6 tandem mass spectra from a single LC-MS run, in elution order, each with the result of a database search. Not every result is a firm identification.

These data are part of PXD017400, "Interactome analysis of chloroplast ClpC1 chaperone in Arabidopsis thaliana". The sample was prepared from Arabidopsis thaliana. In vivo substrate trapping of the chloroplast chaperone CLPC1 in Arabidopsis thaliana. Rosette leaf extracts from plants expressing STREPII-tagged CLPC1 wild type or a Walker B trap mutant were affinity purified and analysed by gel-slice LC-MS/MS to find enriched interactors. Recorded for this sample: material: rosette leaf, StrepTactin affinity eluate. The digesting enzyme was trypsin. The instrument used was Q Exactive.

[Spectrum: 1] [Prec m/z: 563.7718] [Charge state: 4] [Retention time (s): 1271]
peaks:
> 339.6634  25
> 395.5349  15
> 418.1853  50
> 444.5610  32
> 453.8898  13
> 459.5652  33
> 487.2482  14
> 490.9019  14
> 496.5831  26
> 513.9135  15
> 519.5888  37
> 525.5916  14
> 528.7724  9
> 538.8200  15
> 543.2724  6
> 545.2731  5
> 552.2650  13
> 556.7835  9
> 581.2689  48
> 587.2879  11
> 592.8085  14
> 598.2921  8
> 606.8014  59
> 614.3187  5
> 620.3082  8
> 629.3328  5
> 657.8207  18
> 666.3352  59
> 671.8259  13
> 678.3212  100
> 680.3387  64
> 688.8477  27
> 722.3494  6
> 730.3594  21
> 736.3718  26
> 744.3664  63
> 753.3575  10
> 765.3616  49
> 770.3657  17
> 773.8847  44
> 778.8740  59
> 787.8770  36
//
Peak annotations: 581.27 (y5), 678.32 (y6 +P), 339.66 (y6^2), 765.36 (y7 +S), 587.29 (b5), 606.80 (b9^2), 680.34 (b10^2 +F), 453.89 (b10^3), 744.37 (b11^2 +Q), 496.58 (b11^3), 787.88 (b12^2 +S), 525.59 (b12^3), 598.29 (b9-NH3^2), 671.83 (b10-NH3^2), 778.87 (b12-H2O^2)
Top hit: VDRTDRH(cam)FQFQSPYEGGR
Confidence in the match: 20%
Other candidates: VD(cam)RTDRHFQFQSPYEGGR, probability 5%; VDRTD(cam)RHFQFQSPYEGGR, probability 5%; (cam)-VDRTDRHFQFQSPYEGGR, probability 5%
Same sequence; the site is what is uncertain.
Precursor neutral mass: 2251.058 Da

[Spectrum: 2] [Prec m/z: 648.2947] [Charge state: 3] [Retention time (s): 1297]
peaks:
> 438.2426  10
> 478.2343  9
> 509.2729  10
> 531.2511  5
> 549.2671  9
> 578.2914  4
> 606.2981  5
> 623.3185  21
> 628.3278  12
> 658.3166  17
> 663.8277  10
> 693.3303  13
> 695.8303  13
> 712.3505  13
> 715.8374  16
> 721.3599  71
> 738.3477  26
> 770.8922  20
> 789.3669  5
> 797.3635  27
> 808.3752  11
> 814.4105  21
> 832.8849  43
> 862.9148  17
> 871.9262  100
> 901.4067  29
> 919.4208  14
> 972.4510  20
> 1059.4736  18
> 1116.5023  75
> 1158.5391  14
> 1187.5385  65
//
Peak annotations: 438.24 (y4), 509.27 (y5 +A), 623.32 (y6 +N), 738.35 (y7 +D), 901.41 (y8 +Y), 972.45 (y9 +A), 1059.47 (y10 +S), 1116.50 (y11 +G), 1187.54 (y12 +A), 658.32 (y13^2 +K), 715.84 (y14^2 +D), 797.36 (y15^2 +Y), 832.88 (y16^2 +A), 606.30 (y6-NH3), 808.38 (b7-H2O), 478.23 (internal AYDK)
Top hit: NYAYDKAGSAYDNAGYAK via the M+1 peak
Confidence in the match: 99%
Matched intensity: 54% | Bond coverage: 13 of 17 | Precursor neutral mass: 1941.862 Da (M+1 peak)

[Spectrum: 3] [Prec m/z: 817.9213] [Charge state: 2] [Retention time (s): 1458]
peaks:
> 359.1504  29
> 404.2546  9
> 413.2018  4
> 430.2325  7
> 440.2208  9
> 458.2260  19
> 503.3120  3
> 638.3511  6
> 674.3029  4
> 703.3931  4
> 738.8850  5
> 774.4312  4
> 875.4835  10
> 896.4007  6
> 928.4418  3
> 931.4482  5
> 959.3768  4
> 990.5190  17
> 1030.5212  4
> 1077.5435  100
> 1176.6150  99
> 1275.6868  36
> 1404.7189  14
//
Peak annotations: 404.25 (y3 +KEK), 503.31 (y4 +V), 703.39 (y6 +EA), 774.43 (y7 +A), 875.48 (y8 +T), 990.52 (y9 +D), 1077.54 (y10 +S), 1176.62 (y11 +V), 1275.69 (y12 +V), 638.35 (y12^2), 1404.72 (y13 +E), 359.15 (b4), 458.23 (b5 +V), 931.45 (b10), 440.22 (b5-H2O), 430.23 (a5)
Top hit: SAAEVVSDTAEAVKEK via the M+1 peak
Confidence in the match: 99%
Matched intensity: 92% | Bond coverage: 10 of 15 | Precursor neutral mass: 1633.828 Da (M+1 peak)

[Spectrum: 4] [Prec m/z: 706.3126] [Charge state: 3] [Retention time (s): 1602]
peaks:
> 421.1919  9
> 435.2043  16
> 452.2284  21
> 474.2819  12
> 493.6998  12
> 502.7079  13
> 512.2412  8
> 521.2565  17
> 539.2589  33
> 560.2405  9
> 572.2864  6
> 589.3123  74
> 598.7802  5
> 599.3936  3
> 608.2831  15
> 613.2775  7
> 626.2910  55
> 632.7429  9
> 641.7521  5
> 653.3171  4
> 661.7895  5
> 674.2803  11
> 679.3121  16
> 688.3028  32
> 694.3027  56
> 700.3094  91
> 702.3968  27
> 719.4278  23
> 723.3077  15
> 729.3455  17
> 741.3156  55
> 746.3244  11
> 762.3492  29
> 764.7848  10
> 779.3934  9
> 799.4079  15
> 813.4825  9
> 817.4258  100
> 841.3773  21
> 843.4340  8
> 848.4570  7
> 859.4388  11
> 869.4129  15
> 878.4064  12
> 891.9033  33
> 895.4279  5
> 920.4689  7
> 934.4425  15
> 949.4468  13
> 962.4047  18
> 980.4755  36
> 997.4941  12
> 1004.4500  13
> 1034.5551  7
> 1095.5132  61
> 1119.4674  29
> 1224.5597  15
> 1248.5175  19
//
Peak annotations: 452.23 (y3 +YNR), 539.26 (y4 +S), 626.29 (y5 +S), 741.32 (y6 +D), 869.41 (y7 +K), 435.20 (y7^2), 474.28 (b4), 589.31 (b5 +D), 702.40 (b6 +L), 841.38 (b7 +D(al)), 421.19 (b7^2), 1004.45 (b8 +Y), 1119.47 (b9 +D), 560.24 (b9^2), 1248.52 (b10 +E), 746.32 (b12^2 +KD), 521.26 (y4-H2O), 608.28 (y5-H2O), 723.31 (y6-H2O), 572.29 (b5-NH3), 700.31 (prec-H2O^3)
Top hit: RIGFDLDYDEKDSSYNR plus an aluminium ion in place of three protons (+23.958 Da), site not determined
Confidence in the match: 90%
Precursor neutral mass: 2115.916 Da

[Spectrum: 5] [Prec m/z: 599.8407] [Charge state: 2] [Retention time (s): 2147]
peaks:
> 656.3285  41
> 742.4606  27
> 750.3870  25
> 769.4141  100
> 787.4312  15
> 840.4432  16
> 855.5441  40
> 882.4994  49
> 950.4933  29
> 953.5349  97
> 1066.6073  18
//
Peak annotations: 656.33 (b6), 769.41 (b7 +I), 882.50 (b8 +I), 953.53 (b9 +A)
Top hit: KDSPLDIIAIN
Confidence in the match: 99%
Precursor mass error: +5.3 ppm | Matched intensity: 63% | Bond coverage: 4 of 10 | Precursor neutral mass: 1197.667 Da | Cleavage: one end was not made by the enzyme

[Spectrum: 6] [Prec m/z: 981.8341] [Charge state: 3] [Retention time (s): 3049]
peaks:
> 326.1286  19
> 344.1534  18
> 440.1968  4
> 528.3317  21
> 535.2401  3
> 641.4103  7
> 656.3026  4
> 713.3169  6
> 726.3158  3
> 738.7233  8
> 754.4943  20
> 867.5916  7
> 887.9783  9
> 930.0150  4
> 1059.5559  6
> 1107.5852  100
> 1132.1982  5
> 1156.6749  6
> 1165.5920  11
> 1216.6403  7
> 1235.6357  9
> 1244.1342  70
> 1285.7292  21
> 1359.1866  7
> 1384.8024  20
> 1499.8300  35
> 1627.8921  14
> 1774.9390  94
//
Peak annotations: 528.33 (y5), 641.41 (y6 +I), 754.49 (y7 +L), 867.59 (y8 +I), 1156.67 (y10 +W(diox)A), 1285.73 (y11 +E), 1384.80 (y12 +V), 1499.83 (y13 +D), 1627.89 (y14 +Q), 1774.94 (y15 +F), 887.98 (y15^2), 1107.59 (y19^2), 1244.13 (y22^2 +GTD), 1235.64 (y22-NH3^2)
Top hit: EVDIGTDPNEVFQDVEW(diox)AILIGAKPR
Confidence in the match: 40%
Precursor neutral mass: 2942.480 Da